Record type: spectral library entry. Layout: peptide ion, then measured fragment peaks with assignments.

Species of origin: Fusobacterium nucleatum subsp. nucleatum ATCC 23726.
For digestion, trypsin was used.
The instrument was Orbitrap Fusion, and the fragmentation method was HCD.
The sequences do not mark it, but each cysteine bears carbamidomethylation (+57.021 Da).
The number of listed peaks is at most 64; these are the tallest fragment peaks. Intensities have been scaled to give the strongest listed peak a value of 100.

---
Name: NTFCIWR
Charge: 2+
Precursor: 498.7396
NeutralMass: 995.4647
peak_mz: [104.053,120.081,126.055,129.066,129.102,130.086,133.043,136.076,143.082,144.066,147.113,158.093,159.092,165.102,170.093,171.077,173.452,175.119,188.103,189.087,191.118,198.088,199.072,203.118,216.098,219.113,221.129,231.113,232.112,244.093,246.128,247.145,260.107,260.197,261.160,271.177,274.123,285.087,288.204,308.107,318.145,327.146,330.182,344.172,360.229,361.199,373.282,375.134,407.176,421.191,467.225,474.283,520.350,529.347,617.288,634.314,644.374,645.377,775.414,776.417,781.383,848.388,882.430,892.415]
I: [9,99,9,15,9,10,21,9,27,21,17,8,9,8,6,28,7,58,36,20,45,14,9,11,20,10,19,13,11,7,13,8,14,12,6,5,7,5,6,18,10,9,5,30,6,36,6,8,18,6,14,44,11,22,8,100,17,20,16,30,79,8,8,22]
assignment: [null,"immonium F",null,null,null,null,"immonium C(cam)",null,null,null,null,"y1-17","immonium W",null,null,null,null,"y1","a2",null,null,"b2-18","b2-17",null,"b2",null,null,null,null,null,"int(CI-28)",null,null,null,null,null,"int(CI)",null,null,"int(FC)",null,null,null,"y2-17",null,"y2",null,null,null,"int(FCI)",null,"y3",null,null,"y4-17","y4",null,null,null,null,"y5",null,"y6",null]
Assignment confidence: 0.99